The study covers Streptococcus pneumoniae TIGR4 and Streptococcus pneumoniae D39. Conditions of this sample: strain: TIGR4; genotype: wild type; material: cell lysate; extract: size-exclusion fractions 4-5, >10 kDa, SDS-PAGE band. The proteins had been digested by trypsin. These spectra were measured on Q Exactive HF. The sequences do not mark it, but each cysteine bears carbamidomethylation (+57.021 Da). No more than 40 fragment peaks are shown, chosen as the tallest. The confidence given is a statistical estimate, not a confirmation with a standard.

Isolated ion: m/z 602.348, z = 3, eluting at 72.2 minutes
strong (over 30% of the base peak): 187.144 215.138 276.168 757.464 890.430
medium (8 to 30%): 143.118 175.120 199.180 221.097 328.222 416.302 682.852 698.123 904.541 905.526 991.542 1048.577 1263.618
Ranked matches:
1) TLLITGGTGSFGNAVLKR, 0.90
Modified residues: none
Monoisotopic mass: 1804.0207 Da
Share of listed intensity explained: 61%
Protein: UDP-glucose 4-epimerase (cap4J, A0A0H2UNF8)
Location: 8-25
Organism: Streptococcus pneumoniae
Neutral mass: 1804.022 Da
Explained peaks: y1 175.12; a2 187.14; b2 215.14; b3 328.22; y3 416.30; y7 757.46; y8 904.54; b11 1048.58